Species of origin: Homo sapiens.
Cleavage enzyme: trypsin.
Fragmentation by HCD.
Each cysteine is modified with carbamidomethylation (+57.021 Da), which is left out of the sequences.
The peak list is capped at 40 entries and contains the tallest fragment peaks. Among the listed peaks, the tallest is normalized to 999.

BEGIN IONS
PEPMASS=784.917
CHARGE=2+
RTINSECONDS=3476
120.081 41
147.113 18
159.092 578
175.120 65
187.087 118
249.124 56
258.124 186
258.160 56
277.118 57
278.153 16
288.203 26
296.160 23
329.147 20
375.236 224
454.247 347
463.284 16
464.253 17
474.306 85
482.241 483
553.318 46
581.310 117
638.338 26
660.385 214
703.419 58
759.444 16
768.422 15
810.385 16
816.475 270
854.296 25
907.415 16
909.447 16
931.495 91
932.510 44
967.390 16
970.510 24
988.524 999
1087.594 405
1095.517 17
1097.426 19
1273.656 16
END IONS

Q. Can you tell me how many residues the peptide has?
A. The peptide is 14 residues long.

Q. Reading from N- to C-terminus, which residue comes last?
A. R, that is, arginine.

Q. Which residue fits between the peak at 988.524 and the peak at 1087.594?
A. A residue mass of 99.068, that of valine (V), matches the observed gap of 99.070.

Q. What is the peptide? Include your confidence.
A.
- [-17.0265]-QLAWVGDGVWVSIR - firm, 99%

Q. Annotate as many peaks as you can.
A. 988.524 = y(9)+; 159.092 = imm. W; 482.241 = b(4)+; 1087.594 = y(10)+; 454.247 = a(4)+; 816.475 = y(7)+; 375.236 = y(3)+; 660.385 = y(5)+; 258.124 = internal AW; 581.310 = b(5)+; 931.495 = y(8)+; 474.306 = y(4)+; 175.120 = y(1)+; 553.318 = a(5)+; 638.338 = b(6)+; 288.203 = y(2)+; 970.510 = y(9)-H2O+; 296.160 = b(3)+; 329.147 = internal VGDG; 1095.517 = b(10)+; 1273.656 = y(11)+; 810.385 = b(8)+; 909.447 = b(9)+; 759.444 = y(6)+; 278.153 = b(3)-H2O+

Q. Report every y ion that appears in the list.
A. y1, y2, y3, y4, y5, y6, y7, y8, y9, y10 and y11.

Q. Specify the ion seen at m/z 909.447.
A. m/z 909.447 = b(9)+; the first 9 residues (QLAWVGDGV), charge 1+.

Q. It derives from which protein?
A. C-Jun-amino-terminal kinase-interacting protein 4 (SPAG9, O60271), residues 1094 to 1107.